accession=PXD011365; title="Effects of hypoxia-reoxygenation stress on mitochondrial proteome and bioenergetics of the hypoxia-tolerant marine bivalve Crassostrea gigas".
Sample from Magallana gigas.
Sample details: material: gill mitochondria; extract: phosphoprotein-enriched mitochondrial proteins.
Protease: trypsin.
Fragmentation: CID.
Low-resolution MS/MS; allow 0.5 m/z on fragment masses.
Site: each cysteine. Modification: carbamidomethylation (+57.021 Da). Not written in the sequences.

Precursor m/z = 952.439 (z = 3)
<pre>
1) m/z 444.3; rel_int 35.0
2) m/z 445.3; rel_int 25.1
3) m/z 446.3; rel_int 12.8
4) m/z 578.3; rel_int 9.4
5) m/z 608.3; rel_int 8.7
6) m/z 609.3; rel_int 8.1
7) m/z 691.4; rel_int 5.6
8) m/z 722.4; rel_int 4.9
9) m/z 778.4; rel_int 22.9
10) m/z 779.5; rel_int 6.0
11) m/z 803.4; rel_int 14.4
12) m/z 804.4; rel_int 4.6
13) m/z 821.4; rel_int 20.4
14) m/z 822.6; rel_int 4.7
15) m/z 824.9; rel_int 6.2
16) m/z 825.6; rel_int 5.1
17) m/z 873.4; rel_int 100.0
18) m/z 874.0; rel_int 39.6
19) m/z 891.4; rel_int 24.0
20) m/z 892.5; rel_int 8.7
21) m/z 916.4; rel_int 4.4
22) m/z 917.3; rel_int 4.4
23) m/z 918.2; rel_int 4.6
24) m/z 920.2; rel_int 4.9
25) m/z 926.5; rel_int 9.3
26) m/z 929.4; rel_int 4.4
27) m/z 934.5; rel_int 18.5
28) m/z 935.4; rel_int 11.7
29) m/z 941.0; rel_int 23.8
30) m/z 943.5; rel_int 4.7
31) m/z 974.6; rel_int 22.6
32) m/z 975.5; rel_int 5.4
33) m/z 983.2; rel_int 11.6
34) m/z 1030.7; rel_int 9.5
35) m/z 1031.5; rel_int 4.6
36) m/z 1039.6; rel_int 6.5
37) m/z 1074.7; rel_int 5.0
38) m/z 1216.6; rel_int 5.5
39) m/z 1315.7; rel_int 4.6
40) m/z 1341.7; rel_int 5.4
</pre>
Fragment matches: [(578.3, "y5+"), (691.4, "y6+"), (778.4, "y7+"), (891.4, "y8+"), (974.6, "b9+"), (926.5, "b16++"), (983.2, "b17++"), (1039.6, "b18++"), (873.4, "y8-H2O+"), (1216.6, "b11-NH3+"), (1030.7, "b18-H2O++"), (779.5, "y7+ 13C"), (892.5, "y8+ 13C"), (975.5, "b9+ 13C")]
Best match: QASFRPTSVCVDCDNNILSLDSNSR
How sure: 90%
Share of listed intensity explained: 46%
Backbone bonds with an ion: 6 of 24
Residues the ladder does not order: Q1-V9, C10-N16, D21-R25